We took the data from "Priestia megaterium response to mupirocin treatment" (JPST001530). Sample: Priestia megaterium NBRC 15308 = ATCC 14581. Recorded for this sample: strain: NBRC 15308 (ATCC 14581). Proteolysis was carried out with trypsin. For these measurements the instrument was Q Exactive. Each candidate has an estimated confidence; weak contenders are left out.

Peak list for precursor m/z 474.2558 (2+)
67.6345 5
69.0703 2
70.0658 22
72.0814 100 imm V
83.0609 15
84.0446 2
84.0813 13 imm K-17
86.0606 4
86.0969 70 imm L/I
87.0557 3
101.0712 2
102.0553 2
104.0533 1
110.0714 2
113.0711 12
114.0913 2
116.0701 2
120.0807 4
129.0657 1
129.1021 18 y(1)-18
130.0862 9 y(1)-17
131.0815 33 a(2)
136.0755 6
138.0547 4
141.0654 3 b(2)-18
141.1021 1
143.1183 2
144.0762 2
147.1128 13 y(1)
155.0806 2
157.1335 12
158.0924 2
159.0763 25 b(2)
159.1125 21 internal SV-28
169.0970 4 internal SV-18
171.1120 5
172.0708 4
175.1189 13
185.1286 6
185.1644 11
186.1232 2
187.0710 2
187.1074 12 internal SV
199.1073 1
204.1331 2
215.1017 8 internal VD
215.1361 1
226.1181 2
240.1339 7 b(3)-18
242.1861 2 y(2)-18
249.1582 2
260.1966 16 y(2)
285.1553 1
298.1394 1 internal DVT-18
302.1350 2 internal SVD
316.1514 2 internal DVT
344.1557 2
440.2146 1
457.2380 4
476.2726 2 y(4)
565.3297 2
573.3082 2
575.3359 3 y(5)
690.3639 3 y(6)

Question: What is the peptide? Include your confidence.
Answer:
1) ASVDVTDIK: 99%

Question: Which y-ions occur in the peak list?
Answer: y1, y2, y4, y5 and y6.

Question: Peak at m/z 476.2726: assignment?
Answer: m/z 476.2726 is assigned as y(4), that is, the last 4 residues (TDIK), charge 1+.